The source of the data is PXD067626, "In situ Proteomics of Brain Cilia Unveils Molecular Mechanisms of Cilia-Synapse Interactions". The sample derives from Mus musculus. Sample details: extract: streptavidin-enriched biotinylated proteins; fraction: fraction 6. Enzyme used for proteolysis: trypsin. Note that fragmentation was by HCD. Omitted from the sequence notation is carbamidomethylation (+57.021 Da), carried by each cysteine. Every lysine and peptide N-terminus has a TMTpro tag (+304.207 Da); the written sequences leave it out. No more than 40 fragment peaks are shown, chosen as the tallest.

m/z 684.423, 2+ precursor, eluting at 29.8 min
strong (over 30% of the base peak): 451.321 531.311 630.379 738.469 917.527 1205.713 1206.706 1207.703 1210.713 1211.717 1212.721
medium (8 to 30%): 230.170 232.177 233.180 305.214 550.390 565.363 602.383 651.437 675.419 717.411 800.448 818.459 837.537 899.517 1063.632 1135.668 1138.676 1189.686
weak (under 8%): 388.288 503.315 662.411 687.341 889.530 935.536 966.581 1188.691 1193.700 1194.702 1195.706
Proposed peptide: PEVSTVK - 99%
Theoretical neutral mass: 1366.8317 Da
Bonds covered: 6 of 6
Source protein: Heat shock 70 kDa protein 12A (Hspa12a, Q8K0U4)
Protein positions: 470-476
Species: Mus musculus
Ion assignments:
451.321 y1
550.390 y2
651.437 y3
738.469 y4
837.537 y5
966.581 y6
531.311 b2
630.379 b3
717.411 b4
818.459 b5
917.527 b6
800.448 b5-H2O
899.517 b6-H2O
503.315 a2
602.383 a3
889.530 a6
675.419 precursor-H2O(2+)
305.214 cleaved tag